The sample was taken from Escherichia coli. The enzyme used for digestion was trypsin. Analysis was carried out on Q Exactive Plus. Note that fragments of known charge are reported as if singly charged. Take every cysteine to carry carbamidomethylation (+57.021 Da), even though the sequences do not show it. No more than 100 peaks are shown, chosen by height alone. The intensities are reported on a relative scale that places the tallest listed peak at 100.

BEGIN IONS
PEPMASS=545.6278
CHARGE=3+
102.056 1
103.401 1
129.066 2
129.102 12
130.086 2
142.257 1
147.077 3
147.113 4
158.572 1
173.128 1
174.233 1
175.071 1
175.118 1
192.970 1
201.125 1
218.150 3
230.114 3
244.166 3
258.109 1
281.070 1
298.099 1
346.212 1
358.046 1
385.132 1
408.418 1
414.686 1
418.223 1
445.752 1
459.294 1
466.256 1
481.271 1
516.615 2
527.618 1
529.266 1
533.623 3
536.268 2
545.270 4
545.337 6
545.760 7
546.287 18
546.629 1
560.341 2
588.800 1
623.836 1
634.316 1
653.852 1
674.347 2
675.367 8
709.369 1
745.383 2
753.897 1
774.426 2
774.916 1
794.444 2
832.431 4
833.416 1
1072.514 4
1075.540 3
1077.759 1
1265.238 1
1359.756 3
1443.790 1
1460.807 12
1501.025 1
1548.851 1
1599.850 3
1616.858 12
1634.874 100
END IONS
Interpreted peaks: [(147.113, "y1 +K"), (218.150, "y2 +A"), (346.212, "y3 +Q"), (459.294, "y4 +L"), (560.341, "y5 +T"), (675.367, "y6 +D"), (445.752, "y8²⁺ +SK"), (481.271, "y9²⁺ +A"), (623.836, "y11²⁺ +RE"), (1359.756, "y12 +L"), (1460.807, "y13 +T"), (774.426, "y14²⁺ +S"), (516.615, "y14³⁺"), (175.071, "b2 +SS"), (674.347, "b6"), (745.383, "b7 +A"), (1075.540, "b10 +SKD"), (588.800, "b11²⁺ +T"), (709.369, "b13²⁺ +LQ"), (129.102, "y1-H2O"), (130.086, "y1-NH3"), (201.125, "y2-NH3"), (1443.790, "y13-NH3"), (258.109, "b3-H2O"), (529.266, "b10-H2O²⁺"), (147.077, "a2"), (1634.874, "precursor"), (102.056, "immonium E")]
Likeliest peptide: SSTLREASKDTLQAK
ID confidence: 0.99
Modifications: none
Elemental formula: C67H119N21O26
Calculated mass: 1633.8635 Da
Intensity explained: 65%
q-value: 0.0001
Source protein: Aconitate hydratase A (acnA, P25516)
Position in protein: 2-16
Protein's organism: Escherichia coli
Measured neutral mass: 1633.862 Da